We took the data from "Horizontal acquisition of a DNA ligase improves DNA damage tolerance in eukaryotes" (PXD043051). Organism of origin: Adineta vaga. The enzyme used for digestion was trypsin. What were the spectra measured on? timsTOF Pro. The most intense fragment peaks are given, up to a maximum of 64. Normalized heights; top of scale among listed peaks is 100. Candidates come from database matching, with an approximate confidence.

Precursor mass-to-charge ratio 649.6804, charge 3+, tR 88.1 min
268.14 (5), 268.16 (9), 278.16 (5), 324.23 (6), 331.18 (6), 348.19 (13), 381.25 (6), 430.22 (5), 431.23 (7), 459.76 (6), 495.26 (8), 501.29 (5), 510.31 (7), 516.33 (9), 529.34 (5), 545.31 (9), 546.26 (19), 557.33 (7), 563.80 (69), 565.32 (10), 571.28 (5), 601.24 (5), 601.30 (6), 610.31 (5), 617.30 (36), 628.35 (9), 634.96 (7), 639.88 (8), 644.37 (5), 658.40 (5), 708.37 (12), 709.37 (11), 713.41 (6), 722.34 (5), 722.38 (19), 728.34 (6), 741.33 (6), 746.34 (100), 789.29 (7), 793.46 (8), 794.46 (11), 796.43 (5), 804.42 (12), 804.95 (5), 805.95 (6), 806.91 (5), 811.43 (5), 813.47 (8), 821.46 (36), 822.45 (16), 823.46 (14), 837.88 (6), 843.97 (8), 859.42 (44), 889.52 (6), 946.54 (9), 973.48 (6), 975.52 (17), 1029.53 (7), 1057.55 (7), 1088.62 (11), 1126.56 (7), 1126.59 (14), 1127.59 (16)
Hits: {"IYAIFNVPGLIEADQQR": "99%"}
PTMs: none; Chemical formula: C89H139N23O26; Monoisotopic mass: 1946.0262 Da
Peak labels: 431.23 is y(3) | 546.26 is y(4) | 617.30 is y(5) | 746.34 is y(6) | 859.42 is y(7) | 430.22 is y(7)^2 | 1029.53 is y(9) | 1126.59 is y(10) | 563.80 is y(10)^2 | 348.19 is b(3) | 722.38 is b(6) | 821.46 is b(7) | 975.52 is b(9) | 1088.62 is b(10) | 728.34 is y(6)-H2O | 804.42 is b(7)-NH3 | 793.46 is a(7) | 495.26 is int. YAIF | 1127.59 is y(10) M+1